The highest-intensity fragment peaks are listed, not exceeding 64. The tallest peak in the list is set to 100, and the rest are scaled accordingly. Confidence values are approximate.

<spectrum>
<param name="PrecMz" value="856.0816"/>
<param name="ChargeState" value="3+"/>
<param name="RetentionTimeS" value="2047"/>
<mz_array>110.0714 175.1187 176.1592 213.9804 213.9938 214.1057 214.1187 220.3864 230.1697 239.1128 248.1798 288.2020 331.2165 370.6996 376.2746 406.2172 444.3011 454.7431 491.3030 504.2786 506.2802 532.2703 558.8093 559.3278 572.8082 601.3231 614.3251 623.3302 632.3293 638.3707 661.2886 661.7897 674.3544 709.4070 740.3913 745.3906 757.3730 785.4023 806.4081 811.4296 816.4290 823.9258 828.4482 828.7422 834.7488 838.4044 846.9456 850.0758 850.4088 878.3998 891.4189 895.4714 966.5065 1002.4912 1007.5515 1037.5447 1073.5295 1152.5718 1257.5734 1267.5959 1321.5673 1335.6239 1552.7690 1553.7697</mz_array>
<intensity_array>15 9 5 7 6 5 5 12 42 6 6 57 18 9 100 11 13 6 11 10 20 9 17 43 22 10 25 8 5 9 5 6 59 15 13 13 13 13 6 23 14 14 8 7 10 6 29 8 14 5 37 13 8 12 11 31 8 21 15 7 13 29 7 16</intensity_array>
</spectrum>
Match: [+229.1629]-FEPHAPVHTPM[+15.9949]ADPFDEDLR
Conf.: confident, 99%
Bond coverage: 11 of 19
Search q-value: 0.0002
Observed mass: 2565.223 Da
Residues whose order the peaks leave open: F1-E2, P3-H4, P10-D13, P14-D16, E17-D18
Fragment annotation: y2 288.2020; cleaved tag 230.1697; y7 891.4189; b9-H2O++ 614.3251; b5 811.4296; b8++ 572.8082; b2 506.2802; y11-CH4SO 1257.5734; Imm-H 110.0714; precursor-NH3+++ 850.4088; b4 740.3913; y11 1321.5673; b5++ 406.2172; b7 1007.5515; b7++ 504.2786; precursor-CH4SO+++ 834.7488; y4 532.2703; b4++ 370.6996; y1 175.1187; b9++ 623.3302; precursor-H2O+++ 850.0758; b13++ 838.4044; b6++ 454.7431; y11++ isotope 661.7897; y11++ 661.2886; y15++ 878.3998
Another precursor seems to contribute: [+229.1629]-TLDDAAGEAFDK[+229.1629] (2+), giving y1 376.2746; b2 444.3011; y2 491.3030; b3 559.3278; y3 638.3707; b4 674.3544; y4 709.4070; b5 745.3906; b6 816.4290; y6 895.4714; y7 966.5065; b8 1002.4912; y8 1037.5447; b9 1073.5295; y9 1152.5718; y10 1267.5959; b11 1335.6239

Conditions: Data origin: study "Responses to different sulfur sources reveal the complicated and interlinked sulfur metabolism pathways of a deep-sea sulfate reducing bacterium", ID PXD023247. Source species: Oceanidesulfovibrio marinus. Conditions of this sample: run type: fraction series; strain: CS1; material: cells. The proteins had been digested by trypsin. Fragmentation: HCD; instrument: Q Exactive Plus.